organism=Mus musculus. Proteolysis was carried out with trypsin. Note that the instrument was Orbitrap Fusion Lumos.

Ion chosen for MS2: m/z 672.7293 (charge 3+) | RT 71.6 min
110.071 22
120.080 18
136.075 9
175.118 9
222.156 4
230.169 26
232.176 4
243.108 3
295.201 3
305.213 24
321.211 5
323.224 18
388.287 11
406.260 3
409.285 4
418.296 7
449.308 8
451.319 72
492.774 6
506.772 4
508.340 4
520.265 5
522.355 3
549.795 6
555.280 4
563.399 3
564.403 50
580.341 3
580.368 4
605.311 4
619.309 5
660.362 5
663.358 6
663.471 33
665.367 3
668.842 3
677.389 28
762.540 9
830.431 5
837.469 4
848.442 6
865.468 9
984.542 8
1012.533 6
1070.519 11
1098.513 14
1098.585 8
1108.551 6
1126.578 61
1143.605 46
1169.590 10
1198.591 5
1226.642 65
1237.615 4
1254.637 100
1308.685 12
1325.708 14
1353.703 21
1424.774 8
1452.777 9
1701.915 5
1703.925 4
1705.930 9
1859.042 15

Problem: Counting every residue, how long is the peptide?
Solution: Length: 12 residues.

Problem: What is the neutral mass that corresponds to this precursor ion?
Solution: 2015.166 Da = 3 × (m/z − 1.00728).

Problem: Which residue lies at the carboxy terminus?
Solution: It is lysine (K).

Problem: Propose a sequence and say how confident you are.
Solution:
#1 [+304.2071]-RTN[+0.9840]STFNQVVLK[+304.2071] [95%]

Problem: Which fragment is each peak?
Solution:
- 120.08: immonium F
- 243.11: internal NQ
- 305.21: tag ion
- 451.32: y1
- 506.77: b6++
- 555.28: b7-NH3++
- 564.40: y2
- 619.31: b8-NH3++
- 660.36: b3-NH3
- 663.47: y3
- 668.84: b9-NH3++
- 677.39: b3
- 762.54: y4
- 837.47: a5
- 848.44: b5-NH3
- 865.47: b5
- 984.54: a6
- 1012.53: b6
- 1098.59: a7
- 1126.58: b7
- 1226.64: a8
- 1237.62: b8-NH3
- 1254.64: b8
- 1325.71: a9
- 1353.70: b9
- 1424.77: a10
- 1452.78: b10

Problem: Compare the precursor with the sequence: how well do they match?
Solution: The m/z calculates to 672.7293, so the error is 0.0 ppm.

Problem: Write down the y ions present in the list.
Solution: y1, y2, y3 and y4.

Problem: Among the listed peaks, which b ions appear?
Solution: b3, b5, b6, b7, b8, b9 and b10.